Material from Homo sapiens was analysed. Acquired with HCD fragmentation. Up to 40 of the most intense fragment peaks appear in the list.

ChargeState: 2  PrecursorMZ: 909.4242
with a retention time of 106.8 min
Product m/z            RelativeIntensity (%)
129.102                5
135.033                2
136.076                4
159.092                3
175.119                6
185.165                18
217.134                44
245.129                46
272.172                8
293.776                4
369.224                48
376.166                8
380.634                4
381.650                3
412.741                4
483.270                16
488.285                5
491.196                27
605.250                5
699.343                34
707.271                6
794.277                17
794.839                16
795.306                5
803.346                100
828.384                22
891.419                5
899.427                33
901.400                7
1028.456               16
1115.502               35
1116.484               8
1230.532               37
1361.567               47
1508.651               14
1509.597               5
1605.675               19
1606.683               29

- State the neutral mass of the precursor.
  The value is 1816.834 Da, the product of (m/z − 1.00728) and 2.

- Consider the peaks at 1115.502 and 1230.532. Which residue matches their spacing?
  Delta = 115.030; match: aspartate (D) (residue mass 115.027).

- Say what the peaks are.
  175.119 y1 | 272.172 y2 | 369.224 y3 | 483.270 y4 | 699.343 y6 | 828.384 y7 | 899.427 y8 | 1028.456 y9 | 1115.502 y10 | 1230.532 y11 | 1361.567 y12 | 1508.651 y13 | 1605.675 y14 | 803.346 y14++ | 794.839 y14-NH3++ | 901.400 b8-H2O | 185.165 a2 | 217.134 internal-PF-CO | 245.129 internal-PF | 491.196 internal-PFMD | 707.271 internal-PFMDSE | 1606.683 y14 isotope

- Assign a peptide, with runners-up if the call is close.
  LVPFMDSEAESENPPR, very high, 99%

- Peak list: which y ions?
  y1, y2, y3, y4, y6, y7, y8, y9, y10, y11, y12, y13 and y14.

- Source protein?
  Nonsense-mediated mRNA decay factor SMG9 (SMG9, Q9H0W8), residues 430 to 445.

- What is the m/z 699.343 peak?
  m/z 699.343 is due to y6, that is, the last 6 residues (SENPPR), charge 1+.